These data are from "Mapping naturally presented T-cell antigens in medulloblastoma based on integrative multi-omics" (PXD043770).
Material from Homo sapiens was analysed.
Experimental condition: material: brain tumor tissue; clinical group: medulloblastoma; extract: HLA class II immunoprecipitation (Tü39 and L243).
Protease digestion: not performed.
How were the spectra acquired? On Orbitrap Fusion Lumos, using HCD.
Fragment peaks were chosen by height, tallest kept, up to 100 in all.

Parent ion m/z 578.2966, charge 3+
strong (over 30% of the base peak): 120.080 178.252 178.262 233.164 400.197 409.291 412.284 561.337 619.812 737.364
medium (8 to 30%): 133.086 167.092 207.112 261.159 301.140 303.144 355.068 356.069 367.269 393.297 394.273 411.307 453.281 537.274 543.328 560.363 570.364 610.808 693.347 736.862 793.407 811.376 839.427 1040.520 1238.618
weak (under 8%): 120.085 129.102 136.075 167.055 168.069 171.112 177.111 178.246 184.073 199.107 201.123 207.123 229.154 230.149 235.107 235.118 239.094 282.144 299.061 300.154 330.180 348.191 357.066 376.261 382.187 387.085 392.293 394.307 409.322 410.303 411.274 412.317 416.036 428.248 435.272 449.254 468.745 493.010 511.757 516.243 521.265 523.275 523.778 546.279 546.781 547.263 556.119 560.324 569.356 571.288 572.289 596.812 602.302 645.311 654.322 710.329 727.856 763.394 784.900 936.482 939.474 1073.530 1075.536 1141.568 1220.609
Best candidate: FLSFPTTKTYFPHF
Probability correct: 99%
Alternative assignments: nothing close
Calculated monoisotopic mass: 1731.8661 Da
Mass error: +1.1 ppm
Intensity explained: 50%
Cleavages seen: 12 of 13
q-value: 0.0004
Precursor neutral mass: 1731.868 Da
Peak assignments: 120.080 immonium F | 136.075 immonium Y | 171.112 int(PT-CO) | 199.107 int(PT) | 201.123 int(LS) | 207.112 int(SF-CO) | 207.123 int(PH-CO) | 230.149 int(TK) | 233.164 a(2)+ | 235.107 int(SF) | 235.118 int(PH) | 261.159 b(2)+ | 282.144 int(PTT-H2O) | 300.154 int(PTT) | 303.144 y(2)+ | 330.180 b(3)-H2O+ | 348.191 b(3)+ | 382.187 y(3)-H2O+ | 400.197 y(3)+ | 428.248 int(PTTK) | 511.757 y(8)-H2O++ | 547.263 y(4)+ | 571.288 y(9)++ | 572.289 p-H2O+++ | 610.808 y(10)-H2O++ | 619.812 y(10)++ | 693.347 y(11)++ | 710.329 y(5)+ | 727.856 y(12)-H2O++ | 736.862 y(12)++ | 737.364 y(12)++ iso1 | 793.407 y(13)++ | 811.376 y(6)+ | 939.474 y(7)+ | 1040.520 y(8)+ | 1141.568 y(9)+ | 1220.609 y(10)-H2O+ | 1238.618 y(10)+